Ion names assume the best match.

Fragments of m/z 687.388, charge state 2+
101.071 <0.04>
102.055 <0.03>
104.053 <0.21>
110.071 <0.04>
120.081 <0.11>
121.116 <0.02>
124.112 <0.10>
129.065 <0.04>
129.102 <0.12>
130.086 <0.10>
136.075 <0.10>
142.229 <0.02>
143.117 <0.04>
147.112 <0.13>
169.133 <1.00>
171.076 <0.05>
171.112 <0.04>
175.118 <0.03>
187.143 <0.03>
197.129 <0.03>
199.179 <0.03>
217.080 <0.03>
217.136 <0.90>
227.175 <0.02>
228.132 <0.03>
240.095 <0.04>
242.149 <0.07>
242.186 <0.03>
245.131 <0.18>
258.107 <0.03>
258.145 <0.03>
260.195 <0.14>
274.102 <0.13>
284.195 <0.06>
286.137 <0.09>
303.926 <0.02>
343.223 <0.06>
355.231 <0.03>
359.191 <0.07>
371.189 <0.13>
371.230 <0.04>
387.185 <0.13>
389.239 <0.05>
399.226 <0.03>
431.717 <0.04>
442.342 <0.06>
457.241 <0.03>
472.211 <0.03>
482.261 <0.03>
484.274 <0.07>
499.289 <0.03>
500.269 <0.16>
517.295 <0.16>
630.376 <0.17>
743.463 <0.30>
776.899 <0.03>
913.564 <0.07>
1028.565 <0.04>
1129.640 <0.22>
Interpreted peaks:
m/z 147.112: y1
m/z 260.195: y2
m/z 389.239: y3
m/z 517.295: y4
m/z 630.376: y5
m/z 743.463: y6
m/z 913.564: y8
m/z 1129.640: y10
m/z 245.131: b2
m/z 129.102: y1-H2O
m/z 130.086: y1-NH3
m/z 242.186: y2-H2O
m/z 371.230: y3-H2O
m/z 499.289: y4-H2O
m/z 500.269: y4-NH3
m/z 217.136: a2
m/z 143.117: internal-GI-CO
m/z 171.112: internal-GI
m/z 199.179: internal-IL-CO
m/z 217.080: internal-TD
m/z 227.175: internal-IL
m/z 240.095: internal-QE-H2O
m/z 242.149: internal-LQ
m/z 258.107: internal-QE
m/z 274.102: internal-TDG
m/z 284.195: internal-GIL
m/z 286.137: internal-DGI
m/z 355.231: internal-LLQ
m/z 371.189: internal-LQE
m/z 387.185: internal-TDGI
m/z 484.274: internal-LLQE
m/z 101.071: imm. Q
m/z 102.055: imm. E
m/z 104.053: imm. M
Match: IMTDGILLQELK (99%)
Modified residues: none
Molecular formula: C61H108N14O19S
Monoisotopic mass: 1372.7636 Da
Bond coverage: 8 of 11
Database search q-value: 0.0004
Source protein: RNA helicase (HMPREF9195_00390, A0AA87NS08)
Neutral mass: 1372.761 Da
Order taken from the database: I1-M2, T3-D4, G5-I6

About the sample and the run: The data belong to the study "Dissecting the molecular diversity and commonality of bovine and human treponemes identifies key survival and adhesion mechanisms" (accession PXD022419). Sample details: material: cell pellet. Enzymatic digestion was performed using trypsin. For these measurements the instrument was Q Exactive.